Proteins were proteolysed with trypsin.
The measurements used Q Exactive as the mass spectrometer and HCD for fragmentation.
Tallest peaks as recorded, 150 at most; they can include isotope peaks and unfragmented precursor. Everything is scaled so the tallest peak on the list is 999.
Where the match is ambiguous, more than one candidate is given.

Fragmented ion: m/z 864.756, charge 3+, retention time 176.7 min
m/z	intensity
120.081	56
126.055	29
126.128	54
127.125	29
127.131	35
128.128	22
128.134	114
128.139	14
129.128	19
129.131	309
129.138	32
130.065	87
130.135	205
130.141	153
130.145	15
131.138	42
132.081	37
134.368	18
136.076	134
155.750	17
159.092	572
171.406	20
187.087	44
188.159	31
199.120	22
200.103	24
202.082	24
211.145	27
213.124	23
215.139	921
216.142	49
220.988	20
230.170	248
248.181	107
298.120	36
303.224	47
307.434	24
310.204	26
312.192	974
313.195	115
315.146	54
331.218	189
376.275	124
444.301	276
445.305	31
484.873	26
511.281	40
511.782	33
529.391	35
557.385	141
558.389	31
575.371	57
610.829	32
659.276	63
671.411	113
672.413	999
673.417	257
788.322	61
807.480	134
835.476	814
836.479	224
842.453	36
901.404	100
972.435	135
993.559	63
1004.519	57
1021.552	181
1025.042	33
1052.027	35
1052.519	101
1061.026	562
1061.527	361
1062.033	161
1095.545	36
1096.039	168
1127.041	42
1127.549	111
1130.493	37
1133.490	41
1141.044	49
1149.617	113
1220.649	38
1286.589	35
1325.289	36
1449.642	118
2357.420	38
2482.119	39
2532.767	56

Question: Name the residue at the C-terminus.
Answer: That is valine (V).

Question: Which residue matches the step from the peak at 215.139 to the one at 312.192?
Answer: Observed difference: 97.053. Matching residue: proline (P). Residue mass: 97.053.

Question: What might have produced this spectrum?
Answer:
- [+229.1629]-TLLDYWQALENSRGEDC[+57.0215]PPV 0.99

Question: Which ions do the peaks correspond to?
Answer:
b4: 672.413
y3: 312.192
y2: 215.139
b5: 835.476
imm W: 159.092
b16^2+: 1061.026
b16^2+ 13C: 1061.527
reporter ion: 129.131
b2: 444.301
b4 13C: 673.417
cleaved tag: 230.170
b5 13C: 836.479
reporter ion: 130.135
b1: 331.218
b6: 1021.552
b16^2+ 13C2: 1062.033
reporter ion: 130.141
b3: 557.385
imm Y: 136.076
a5: 807.480
y3 13C: 313.195
reporter ion: 128.134
b7: 1149.617
b16-NH3^2+: 1052.519
a6: 993.559
int(WQ): 315.146
reporter ion: 126.128
y2 13C: 216.142
b17^2+: 1141.044
a1: 303.224
reporter ion: 131.138
b8: 1220.649
y10: 1130.493
a3: 529.391
reporter ion: 127.131
b16-H2O^2+: 1052.027
reporter ion: 129.138
b2 13C: 445.305
b3 13C: 558.389
reporter ion: 127.125
int(QA): 200.103
int(NS): 202.082
reporter ion: 128.128
reporter ion: 129.128
reporter ion: 130.145
reporter ion: 128.139

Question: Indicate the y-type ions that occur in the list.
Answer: y2, y3 and y10.